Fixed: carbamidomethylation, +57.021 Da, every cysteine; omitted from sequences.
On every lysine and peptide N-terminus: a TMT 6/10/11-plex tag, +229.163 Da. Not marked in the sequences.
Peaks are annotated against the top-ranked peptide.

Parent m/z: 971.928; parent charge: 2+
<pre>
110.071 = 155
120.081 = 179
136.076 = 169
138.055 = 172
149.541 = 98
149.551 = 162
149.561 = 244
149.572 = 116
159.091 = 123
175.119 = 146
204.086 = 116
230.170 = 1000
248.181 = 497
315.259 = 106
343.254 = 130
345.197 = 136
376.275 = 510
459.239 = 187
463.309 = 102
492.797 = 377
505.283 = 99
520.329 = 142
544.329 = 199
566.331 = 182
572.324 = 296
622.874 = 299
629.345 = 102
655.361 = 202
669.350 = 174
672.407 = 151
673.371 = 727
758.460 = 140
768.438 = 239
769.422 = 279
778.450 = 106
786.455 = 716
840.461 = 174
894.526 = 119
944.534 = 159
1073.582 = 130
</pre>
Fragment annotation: 345.197 (b1) | 459.239 (b2) | 572.324 (b3) | 673.371 (b4) | 786.455 (b5) | 1073.582 (b7) | 655.361 (b4-H2O) | 768.438 (b5-H2O) | 769.422 (b5-NH3) | 544.329 (a3) | 758.460 (a5) | 159.091 (imm(W)) | 230.170 (cleaved tag)
Candidate: DNLTLWTSDM[+15.9949]QGDDS
Assignment confidence: fairly confident, 90%
Other candidates: -
Modifications: oxidation on M10
Molecular formula: C77[13C]4H124N19[15N]O33S
Calculated monoisotopic mass: 1941.8465 Da
Share of listed intensity explained: 47%
Bonds covered: 6 of 14
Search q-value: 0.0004
Precursor neutral mass: 1941.841 Da
Residues whose order the peaks leave open: W6-T7, S8-S15

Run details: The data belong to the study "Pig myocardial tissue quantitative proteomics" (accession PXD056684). The sample comes from Sus scrofa domesticus. Sample details: strain: Large White; material: myocardial tissue. Digestion protease: trypsin. MS2 spectra: HCD, acquired on Orbitrap Fusion.